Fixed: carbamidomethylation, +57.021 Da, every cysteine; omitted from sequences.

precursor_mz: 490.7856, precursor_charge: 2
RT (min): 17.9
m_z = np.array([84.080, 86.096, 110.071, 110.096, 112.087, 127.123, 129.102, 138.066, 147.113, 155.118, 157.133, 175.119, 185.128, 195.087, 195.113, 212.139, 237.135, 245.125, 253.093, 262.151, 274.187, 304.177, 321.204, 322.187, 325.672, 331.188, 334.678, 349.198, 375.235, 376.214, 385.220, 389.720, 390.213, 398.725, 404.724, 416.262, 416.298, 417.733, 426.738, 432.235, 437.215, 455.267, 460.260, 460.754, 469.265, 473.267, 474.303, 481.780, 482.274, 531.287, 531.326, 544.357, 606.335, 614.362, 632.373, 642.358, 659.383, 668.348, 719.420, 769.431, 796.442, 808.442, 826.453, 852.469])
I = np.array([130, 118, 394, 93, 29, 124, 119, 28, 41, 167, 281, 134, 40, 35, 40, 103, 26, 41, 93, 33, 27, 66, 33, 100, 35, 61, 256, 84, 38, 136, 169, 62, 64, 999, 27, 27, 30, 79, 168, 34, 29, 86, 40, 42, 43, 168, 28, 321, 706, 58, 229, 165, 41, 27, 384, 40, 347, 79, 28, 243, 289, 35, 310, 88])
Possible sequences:
1. AIHDQLRK: about even
2. ALHDQLRK: about even
I/L variants: identical fragment masses.
Observed mass: 979.557 Da
Assignments (first sequence):
m/z 84.080: imm(K-NH3)
m/z 86.096: imm(L/I)
m/z 110.071: imm(H)
m/z 112.087: imm(R-NH3)
m/z 129.102: y1-H2O
m/z 147.113: y1
m/z 157.133: a2
m/z 185.128: b2
m/z 253.093: int. HD
m/z 304.177: b3-H2O
m/z 322.187: b3
m/z 389.720: y6-H2O 2+
m/z 390.213: y6-NH3 2+
m/z 398.725: y6 2+
m/z 416.298: y3
m/z 417.733: b7 2+
m/z 437.215: b4
m/z 455.267: y7 2+
m/z 481.780: parent-H2O 2+
m/z 482.274: parent-NH3 2+
m/z 544.357: y4
m/z 642.358: y5-NH3
m/z 659.383: y5
m/z 796.442: y6

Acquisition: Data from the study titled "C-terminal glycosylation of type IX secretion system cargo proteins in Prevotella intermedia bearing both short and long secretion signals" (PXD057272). The material is from Prevotella intermedia ATCC 25611 = DSM 20706. The proteins were cleaved with trypsin. Tandem mass spectra were obtained on Orbitrap Fusion Lumos.